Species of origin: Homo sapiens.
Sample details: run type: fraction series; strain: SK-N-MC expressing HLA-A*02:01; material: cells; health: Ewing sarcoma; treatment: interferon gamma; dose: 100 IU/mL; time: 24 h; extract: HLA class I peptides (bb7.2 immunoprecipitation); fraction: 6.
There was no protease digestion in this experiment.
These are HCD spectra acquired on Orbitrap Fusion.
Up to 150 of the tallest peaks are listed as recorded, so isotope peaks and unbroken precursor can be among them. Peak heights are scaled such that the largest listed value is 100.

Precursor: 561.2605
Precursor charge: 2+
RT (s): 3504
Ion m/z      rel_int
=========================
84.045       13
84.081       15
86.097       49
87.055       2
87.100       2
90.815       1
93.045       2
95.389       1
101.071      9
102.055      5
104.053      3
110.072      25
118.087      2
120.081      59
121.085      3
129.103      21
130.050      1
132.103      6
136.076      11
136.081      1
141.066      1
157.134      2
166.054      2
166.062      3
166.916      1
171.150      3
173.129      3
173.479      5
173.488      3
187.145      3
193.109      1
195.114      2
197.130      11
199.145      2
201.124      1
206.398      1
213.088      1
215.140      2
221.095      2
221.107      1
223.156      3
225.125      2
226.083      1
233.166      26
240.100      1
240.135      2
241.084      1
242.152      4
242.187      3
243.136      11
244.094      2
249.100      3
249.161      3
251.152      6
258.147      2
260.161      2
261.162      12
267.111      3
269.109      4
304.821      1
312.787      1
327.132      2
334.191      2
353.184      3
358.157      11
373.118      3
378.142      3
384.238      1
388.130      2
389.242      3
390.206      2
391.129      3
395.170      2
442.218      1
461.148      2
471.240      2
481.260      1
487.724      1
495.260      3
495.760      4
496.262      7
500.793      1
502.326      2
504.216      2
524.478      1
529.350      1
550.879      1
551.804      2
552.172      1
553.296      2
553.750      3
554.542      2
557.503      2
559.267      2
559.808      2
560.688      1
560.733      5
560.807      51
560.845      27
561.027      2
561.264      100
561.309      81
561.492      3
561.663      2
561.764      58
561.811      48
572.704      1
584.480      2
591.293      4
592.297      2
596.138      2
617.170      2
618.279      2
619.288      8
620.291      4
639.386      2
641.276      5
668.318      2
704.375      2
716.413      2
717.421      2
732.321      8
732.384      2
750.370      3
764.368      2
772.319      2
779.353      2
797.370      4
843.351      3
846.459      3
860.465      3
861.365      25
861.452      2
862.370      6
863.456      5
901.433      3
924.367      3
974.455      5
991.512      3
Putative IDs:
1. FLENM[Oxidation]IHMA (99%)
Modified residues: oxidation on M5
Formula: C49H76N12O14S2
Theoretical neutral mass: 1120.5045 Da
Error: +1.7 ppm
Share of listed intensity explained: 43%
Bonds covered: 7 of 8
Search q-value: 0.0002
Neutral mass: 1120.506 Da
Order not shown by the fragments: M8-A9
Ion assignments: 221.095 y2; 358.157 y3; 471.240 y4; 618.279 y5; 732.321 y6; 861.365 y7; 974.455 y8; 487.724 y8++; 261.162 b2; 390.206 b3; 764.368 b6; 901.433 b7; 668.318 y6-CH4SO; 797.370 y7-CH4SO; 843.351 y7-H2O; 442.218 b7-H2O++; 233.166 a2; 561.264 prec++; 215.140 internal LE-CO; 223.156 internal IH-CO; 225.125 internal LE-H2O; 226.083 internal EN-H2O; 243.136 internal LE; 244.094 internal EN; 251.152 internal IH; 269.109 internal HM; 373.118 internal ENM[Oxidation]-H2O; 391.129 internal ENM[Oxidation]; 504.216 internal LENM[Oxidation]; 84.045 imm. E-H2O; 86.097 imm. L/I; 87.055 imm. N; 102.055 imm. E; 104.053 imm. M; 110.072 imm. H; 120.081 imm. F; 87.100 imm. L/I isotope; 121.085 imm. F isotope; 862.370 y7 isotope